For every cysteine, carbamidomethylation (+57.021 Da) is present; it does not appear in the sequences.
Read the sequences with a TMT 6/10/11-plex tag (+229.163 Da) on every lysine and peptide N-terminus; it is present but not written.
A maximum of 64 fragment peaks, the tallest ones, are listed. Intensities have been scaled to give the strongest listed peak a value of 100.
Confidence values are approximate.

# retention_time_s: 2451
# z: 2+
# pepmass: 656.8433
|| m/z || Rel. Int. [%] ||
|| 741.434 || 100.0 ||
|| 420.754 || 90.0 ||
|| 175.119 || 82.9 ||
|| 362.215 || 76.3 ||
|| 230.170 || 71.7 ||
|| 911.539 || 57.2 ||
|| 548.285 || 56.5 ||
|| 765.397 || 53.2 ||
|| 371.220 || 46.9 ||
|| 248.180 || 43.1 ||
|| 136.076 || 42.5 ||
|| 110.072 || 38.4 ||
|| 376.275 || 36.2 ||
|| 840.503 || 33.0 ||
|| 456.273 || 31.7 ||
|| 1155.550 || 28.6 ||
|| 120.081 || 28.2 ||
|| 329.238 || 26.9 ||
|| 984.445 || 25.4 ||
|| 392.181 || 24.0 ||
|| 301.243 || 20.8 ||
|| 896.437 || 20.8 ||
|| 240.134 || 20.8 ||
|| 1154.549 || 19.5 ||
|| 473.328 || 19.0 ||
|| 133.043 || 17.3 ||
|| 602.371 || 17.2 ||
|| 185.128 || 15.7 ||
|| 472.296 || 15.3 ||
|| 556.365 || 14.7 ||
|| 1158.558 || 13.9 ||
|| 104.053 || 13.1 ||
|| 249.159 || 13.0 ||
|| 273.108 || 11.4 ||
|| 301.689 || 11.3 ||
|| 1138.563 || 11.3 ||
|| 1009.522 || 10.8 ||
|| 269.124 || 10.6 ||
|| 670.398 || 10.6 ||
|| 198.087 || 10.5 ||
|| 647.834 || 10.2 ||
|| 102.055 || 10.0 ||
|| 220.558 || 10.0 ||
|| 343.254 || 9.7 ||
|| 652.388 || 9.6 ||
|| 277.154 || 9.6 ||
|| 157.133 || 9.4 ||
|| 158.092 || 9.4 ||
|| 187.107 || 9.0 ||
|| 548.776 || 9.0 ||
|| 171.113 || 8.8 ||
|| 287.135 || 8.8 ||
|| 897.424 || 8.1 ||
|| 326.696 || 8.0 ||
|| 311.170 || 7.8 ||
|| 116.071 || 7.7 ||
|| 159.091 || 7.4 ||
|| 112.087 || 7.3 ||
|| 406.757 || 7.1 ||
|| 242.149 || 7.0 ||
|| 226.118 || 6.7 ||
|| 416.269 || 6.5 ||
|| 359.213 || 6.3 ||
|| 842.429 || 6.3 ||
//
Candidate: VSFSDMLER (prob. 99%)
PTMs: only the fixed ones; Theoretical neutral mass: 1311.6696 Da; Matched intensity: 32%; Measured neutral mass: 1311.672 Da; Order not shown by the fragments: F3-D5
Labelled peaks:
102.055: imm E
104.053: imm M
112.087: imm R-NH3
120.081: imm F
158.092: y1-NH3
175.119: y1
230.170: cleaved tag
287.135: y2-NH3
301.243: a1
329.238: b1
416.269: b2
548.285: y4
647.834: prec-H2O++
765.397: b5
896.437: b6
984.445: y8
1009.522: b7
1138.563: b8

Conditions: The material is from Oceanidesulfovibrio marinus. Sample conditions: run type: fraction series; strain: CS1; material: cells. The peptides come from proteins digested with trypsin. The instrument was Q Exactive Plus, and the fragmentation method was HCD.